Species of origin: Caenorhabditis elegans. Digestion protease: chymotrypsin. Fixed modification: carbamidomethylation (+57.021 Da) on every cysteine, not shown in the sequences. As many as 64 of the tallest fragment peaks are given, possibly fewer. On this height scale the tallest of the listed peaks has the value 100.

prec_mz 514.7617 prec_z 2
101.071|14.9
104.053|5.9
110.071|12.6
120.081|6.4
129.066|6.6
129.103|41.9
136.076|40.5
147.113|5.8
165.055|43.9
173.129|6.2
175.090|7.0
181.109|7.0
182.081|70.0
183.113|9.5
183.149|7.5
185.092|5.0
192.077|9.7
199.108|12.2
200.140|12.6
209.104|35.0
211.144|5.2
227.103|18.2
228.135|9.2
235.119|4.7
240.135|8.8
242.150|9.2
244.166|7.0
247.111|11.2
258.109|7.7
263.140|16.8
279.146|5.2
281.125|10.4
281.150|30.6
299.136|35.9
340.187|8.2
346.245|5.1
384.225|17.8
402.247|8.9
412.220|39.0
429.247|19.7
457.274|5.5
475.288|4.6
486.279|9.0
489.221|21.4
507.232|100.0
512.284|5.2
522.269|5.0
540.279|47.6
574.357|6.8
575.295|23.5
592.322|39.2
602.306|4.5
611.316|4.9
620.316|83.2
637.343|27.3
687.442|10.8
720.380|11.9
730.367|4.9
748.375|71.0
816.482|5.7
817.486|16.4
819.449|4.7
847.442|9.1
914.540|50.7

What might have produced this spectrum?
1) AHPSNLQVY (99%)

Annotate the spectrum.
507.232 (b5), 620.316 (b6), 748.375 (b7), 182.081 (y1), 540.279 (int. PSNLQ), 136.076 (imm Y), 592.322 (a6), 412.220 (int. PSNL), 299.136 (int. PSN), 209.104 (b2), 281.150 (y2), 489.221 (b5-H2O), 263.140 (y2-H2O), 101.071 (imm Q), 110.071 (imm H), 200.140 (int. NL-CO), 720.380 (a7), 281.125 (int. PSN-H2O), 228.135 (int. NL), 242.150 (int. LQ), 847.442 (b8), 181.109 (a2), 185.092 (int. PS), 730.367 (b7-H2O), 235.119 (int. HP), 819.449 (a8), 602.306 (b6-H2O)

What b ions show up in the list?
b2, b5, b6, b7 and b8.

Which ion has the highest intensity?
At m/z 507.232 the ion is b5, which denotes the first 5 residues (AHPSN), charge 1+.